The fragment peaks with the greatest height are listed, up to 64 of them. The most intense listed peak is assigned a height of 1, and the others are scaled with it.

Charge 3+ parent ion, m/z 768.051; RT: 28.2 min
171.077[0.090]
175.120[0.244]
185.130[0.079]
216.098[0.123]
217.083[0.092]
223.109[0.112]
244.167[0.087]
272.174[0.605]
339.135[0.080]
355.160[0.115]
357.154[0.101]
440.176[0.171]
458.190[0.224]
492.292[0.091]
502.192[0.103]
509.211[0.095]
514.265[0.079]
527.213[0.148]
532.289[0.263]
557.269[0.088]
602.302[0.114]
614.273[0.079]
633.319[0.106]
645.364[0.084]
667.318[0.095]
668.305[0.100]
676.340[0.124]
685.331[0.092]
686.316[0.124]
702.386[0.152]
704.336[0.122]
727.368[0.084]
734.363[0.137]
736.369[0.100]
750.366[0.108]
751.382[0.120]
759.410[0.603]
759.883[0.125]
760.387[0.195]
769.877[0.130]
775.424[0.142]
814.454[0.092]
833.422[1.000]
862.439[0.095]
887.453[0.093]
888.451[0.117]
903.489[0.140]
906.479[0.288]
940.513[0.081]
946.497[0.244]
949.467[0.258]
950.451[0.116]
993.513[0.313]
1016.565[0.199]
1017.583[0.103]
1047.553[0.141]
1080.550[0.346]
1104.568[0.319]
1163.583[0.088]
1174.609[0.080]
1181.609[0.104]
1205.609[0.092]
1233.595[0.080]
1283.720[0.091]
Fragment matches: 185.130 is b2, 514.265 is y4-H2O, 633.319 is y5, 734.363 is y6, 862.439 is y7, 949.467 is y8, 1233.595 is y11
Proposed sequence: ALENELEAAQGNLSQTTQEQK
Probability correct: 90%
Not ruled out: none
PTMs: none; Calculated monoisotopic mass: 2301.1084 Da; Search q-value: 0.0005; Source protein: Cingulin-like protein 1 (CGNL1, Q0VF96); Taxon: Homo sapiens; Neutral mass: 2301.131 Da

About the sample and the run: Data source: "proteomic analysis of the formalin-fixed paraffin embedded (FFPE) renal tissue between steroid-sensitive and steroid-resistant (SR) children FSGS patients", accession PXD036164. Taxon: Homo sapiens. Recorded for this sample: material: kidney biopsy, formalin-fixed paraffin-embedded; clinical group: focal segmental glomerulosclerosis (children). Protein cleavage by trypsin. Recorded with HCD fragmentation (instrument: Q Exactive HF).